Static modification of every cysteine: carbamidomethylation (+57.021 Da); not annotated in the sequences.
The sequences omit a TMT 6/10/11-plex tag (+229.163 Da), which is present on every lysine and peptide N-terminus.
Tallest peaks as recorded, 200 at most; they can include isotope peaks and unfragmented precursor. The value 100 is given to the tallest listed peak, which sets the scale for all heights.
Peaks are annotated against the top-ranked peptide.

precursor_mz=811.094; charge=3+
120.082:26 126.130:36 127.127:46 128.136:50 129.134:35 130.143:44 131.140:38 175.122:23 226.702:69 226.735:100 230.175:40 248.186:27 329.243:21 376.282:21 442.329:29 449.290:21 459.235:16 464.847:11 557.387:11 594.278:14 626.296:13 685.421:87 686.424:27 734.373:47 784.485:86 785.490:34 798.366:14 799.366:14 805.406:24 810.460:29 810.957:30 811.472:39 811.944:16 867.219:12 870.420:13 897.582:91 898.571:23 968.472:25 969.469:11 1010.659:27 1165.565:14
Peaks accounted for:
175.12 → y1
594.28 → y6
798.37 → y8
329.24 → b1
442.33 → b2
685.42 → b4
784.49 → b5
897.58 → b6
1010.66 → b7
459.24 → y5-CH4SO
734.37 → y8-CH4SO
968.47 → y10-CH4SO
805.41 → precursor-NH3+++
120.08 → immonium F
230.18 → cleaved tag
126.13 → tag reporter
127.13 → tag reporter
128.14 → tag reporter
129.13 → tag reporter
130.14 → tag reporter
131.14 → tag reporter
686.42 → b4 iso1
785.49 → b5 iso1
799.37 → y8 iso1
898.57 → b6 iso1
969.47 → y10-CH4SO iso1
Likeliest peptide: VLNEVLLQNM[+15.9949]YAGFAGSM[+15.9949]GR [90%]
Calculated mass: 2430.2238 Da; Intensity explained: 69%; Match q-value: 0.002

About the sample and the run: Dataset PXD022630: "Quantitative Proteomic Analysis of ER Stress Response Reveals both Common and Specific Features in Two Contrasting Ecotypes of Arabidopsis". Taxon: Arabidopsis thaliana. Conditions of this sample: material: whole seedlings. For digestion, trypsin was used. The spectra come from Q Exactive, and fragmentation was by HCD.